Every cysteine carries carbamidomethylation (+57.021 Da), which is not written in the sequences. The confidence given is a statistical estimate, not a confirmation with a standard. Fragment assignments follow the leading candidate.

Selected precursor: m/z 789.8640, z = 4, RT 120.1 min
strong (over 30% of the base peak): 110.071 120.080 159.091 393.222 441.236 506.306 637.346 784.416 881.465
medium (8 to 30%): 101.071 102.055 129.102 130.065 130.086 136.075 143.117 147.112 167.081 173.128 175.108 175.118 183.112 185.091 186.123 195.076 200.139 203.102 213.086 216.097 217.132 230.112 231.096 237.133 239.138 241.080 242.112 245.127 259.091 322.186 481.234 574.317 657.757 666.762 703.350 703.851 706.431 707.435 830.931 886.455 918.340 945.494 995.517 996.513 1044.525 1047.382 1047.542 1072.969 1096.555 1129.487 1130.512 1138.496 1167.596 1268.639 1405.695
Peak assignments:
ion	m/z
immonium Q	101.071
a1	102.055
immonium H	110.071
immonium F	120.080
int TT-CO	175.108
y1	175.118
int TT-H2O	185.091
int GK	186.123
int TT	203.102
int TN	216.097
int PF-CO	217.132
int TQ	230.112
a2	231.096
int VH	237.133
b2-H2O	241.080
int PF	245.127
b2	259.091
y2	322.186
y3	393.222
y7^2	441.236
y4	506.306
y5	637.346
y12^2	703.350
y12^2+i	703.851
y6	784.416
y15^2	830.931
y7	881.465
y16-NH3^2	886.455
b8-H2O	918.340
y8	995.517
b9-H2O	1047.382
b20-NH3^2	1072.969
y9	1096.555
b21-H2O^2	1129.487
b21^2	1138.496
y10	1167.596
y11	1268.639
y12	1405.695
Best candidate: EEDDGKFDETTTQGVVHTATNPFMLAFR
Match confidence: 0.90
Formula: C137H206N36O48S; Calculated mass: 3155.4506 Da; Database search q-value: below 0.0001; Precursor neutral mass: 3155.427 Da

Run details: Sample conditions: organism: Arabidopsis thaliana; strain: Col-0; material: purified chloroplasts from rosette leaves; time: about 9 weeks after sowing; medium: potting mix, short day (10 h light); extract: PreOmics iST lysis, S-trap tryptic digest. For digestion, trypsin was used. For these measurements the instrument was Q Exactive HF and fragmentation was done by HCD.